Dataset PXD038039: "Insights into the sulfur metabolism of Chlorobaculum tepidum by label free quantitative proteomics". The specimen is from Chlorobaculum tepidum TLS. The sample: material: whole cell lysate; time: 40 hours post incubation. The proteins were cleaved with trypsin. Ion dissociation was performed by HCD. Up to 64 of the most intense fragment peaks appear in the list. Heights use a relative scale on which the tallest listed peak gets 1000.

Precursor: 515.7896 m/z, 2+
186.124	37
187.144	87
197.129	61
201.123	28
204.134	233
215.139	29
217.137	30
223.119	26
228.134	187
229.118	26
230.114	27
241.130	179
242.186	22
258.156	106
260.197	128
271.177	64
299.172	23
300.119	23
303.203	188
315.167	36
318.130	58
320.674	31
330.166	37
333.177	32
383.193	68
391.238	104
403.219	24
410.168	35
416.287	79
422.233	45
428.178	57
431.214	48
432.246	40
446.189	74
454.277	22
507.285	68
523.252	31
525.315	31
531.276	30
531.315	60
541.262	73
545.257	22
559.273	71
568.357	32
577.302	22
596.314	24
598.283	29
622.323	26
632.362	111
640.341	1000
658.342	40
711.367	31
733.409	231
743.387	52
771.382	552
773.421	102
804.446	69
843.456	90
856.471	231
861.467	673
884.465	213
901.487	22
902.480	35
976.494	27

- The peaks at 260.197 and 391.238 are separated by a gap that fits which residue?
  Delta = 131.041; match: methionine (M) (residue mass 131.040).

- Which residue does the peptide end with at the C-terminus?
  Residue: lysine (K).

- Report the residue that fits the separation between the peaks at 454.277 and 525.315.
  Subtraction gives 71.038, which matches the residue mass of alanine (A) (71.037).

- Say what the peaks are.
  m/z 260.197: y2
m/z 391.238: y3
m/z 577.302: y5
m/z 773.421: y7
m/z 258.156: b2
m/z 454.277: b4
m/z 525.315: b5
m/z 640.341: b6
m/z 320.674: b6^2
m/z 771.382: b7
m/z 884.465: b8
m/z 242.186: y2-H2O
m/z 241.130: b2-NH3
m/z 743.387: a7
m/z 856.471: a8
m/z 197.129: int(PV)
m/z 383.193: int(PVAD)

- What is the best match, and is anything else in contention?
  TRPVADMLK (confidence 0.99)
Likely also present: GIGATTDIVGK, charge 2, m/z 516.29; its peaks: y2 204.134, b3 228.134, b4 299.172, y3 303.203, y4 416.287, y5 531.315, y6 632.362, y7 733.409, y8 804.446, y9 861.467